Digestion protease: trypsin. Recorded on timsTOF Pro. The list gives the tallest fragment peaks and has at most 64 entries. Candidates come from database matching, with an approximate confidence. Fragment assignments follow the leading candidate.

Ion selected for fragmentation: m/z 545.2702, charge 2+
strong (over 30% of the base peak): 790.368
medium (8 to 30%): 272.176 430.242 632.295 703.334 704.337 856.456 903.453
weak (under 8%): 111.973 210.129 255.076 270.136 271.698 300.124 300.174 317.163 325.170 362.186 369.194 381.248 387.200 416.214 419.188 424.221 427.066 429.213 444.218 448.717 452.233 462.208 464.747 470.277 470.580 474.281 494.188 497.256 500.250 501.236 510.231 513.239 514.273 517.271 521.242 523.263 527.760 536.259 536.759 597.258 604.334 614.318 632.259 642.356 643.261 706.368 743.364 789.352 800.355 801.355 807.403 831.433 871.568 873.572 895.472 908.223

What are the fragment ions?
272.18	a2
300.17	b2
369.19	b3-H2O
387.20	b3
430.24	y4
452.23	y9^2
536.26	precursor-H2O^2
536.76	precursor-NH3^2
632.30	y6
703.33	y7
790.37	y8
903.45	y9

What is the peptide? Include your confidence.
WISASDPSAR (near certain, 99%)

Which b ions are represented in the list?
b2 and b3.